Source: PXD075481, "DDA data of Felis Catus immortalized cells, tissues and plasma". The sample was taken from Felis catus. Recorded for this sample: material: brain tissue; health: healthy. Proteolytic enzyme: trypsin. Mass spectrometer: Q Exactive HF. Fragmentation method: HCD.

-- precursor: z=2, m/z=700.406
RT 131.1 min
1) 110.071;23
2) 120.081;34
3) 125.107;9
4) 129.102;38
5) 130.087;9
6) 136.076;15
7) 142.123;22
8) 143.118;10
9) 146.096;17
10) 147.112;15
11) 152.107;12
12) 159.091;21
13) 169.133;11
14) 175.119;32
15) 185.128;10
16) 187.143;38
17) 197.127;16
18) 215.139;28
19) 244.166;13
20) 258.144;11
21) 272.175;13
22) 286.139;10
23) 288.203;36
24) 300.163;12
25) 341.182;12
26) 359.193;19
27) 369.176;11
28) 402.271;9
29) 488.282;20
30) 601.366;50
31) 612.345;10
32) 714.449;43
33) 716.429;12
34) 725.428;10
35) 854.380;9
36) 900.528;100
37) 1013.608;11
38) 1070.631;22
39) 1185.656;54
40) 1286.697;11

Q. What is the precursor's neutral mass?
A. (m/z − 1.00728) × 2 = 1398.797 Da.

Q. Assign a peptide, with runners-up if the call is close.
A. LTN[+0.9840]GIWILAELR, probability 99%

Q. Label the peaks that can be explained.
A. 175.119 [y1] | 288.203 [y2] | 488.282 [y4] | 601.366 [y5] | 714.449 [y6] | 900.528 [y7] | 1013.608 [y8] | 1070.631 [y9] | 1185.656 [y10] | 1286.697 [y11] | 215.139 [b2] | 197.127 [b2-H2O] | 369.176 [b4-H2O] | 187.143 [a2] | 185.128 [internal LA] | 286.139 [internal N[+0.9840]GI] | 159.091 [Imm-W]